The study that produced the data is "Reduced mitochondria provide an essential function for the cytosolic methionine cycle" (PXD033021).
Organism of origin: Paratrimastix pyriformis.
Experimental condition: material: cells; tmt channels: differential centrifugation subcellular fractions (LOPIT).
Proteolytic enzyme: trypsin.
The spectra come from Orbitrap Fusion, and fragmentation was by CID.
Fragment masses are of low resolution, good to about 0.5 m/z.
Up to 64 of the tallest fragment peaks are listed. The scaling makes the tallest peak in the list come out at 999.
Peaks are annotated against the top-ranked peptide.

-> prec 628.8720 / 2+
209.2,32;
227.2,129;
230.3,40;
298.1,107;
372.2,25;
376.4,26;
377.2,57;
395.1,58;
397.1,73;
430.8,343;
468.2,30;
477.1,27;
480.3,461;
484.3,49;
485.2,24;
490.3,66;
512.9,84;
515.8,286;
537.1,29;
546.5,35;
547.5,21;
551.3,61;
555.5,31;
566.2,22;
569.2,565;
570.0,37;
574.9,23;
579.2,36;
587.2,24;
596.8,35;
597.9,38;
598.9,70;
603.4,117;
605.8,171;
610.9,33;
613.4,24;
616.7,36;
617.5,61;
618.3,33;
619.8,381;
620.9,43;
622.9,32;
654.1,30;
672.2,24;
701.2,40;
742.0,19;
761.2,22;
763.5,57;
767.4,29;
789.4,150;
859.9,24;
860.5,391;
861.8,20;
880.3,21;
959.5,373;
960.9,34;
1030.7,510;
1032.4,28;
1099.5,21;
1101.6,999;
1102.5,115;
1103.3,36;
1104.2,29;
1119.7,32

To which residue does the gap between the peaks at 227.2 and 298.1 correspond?
Observed difference: 70.9. Matching residue: alanine (A). Residue mass: 71.0.

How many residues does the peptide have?
Number of residues: 9.

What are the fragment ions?
1101.6 b8
1030.7 b7
860.5 b5
619.8 parent-H2O(2+)
959.5 b6
789.4 b4
227.2 y2
603.4 b3
1102.5 b8+i
298.1 y3
490.3 b2
377.2 b1
209.2 y2-H2O
468.2 y5
767.4 y7

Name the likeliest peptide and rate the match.
(+229.16)-FIIWAVAAH
ID confidence: 99%

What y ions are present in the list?
y2, y3, y5 and y7.

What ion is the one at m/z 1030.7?
m/z 1030.7 = b7; the first 7 residues (FIIWAVA), charge 1+.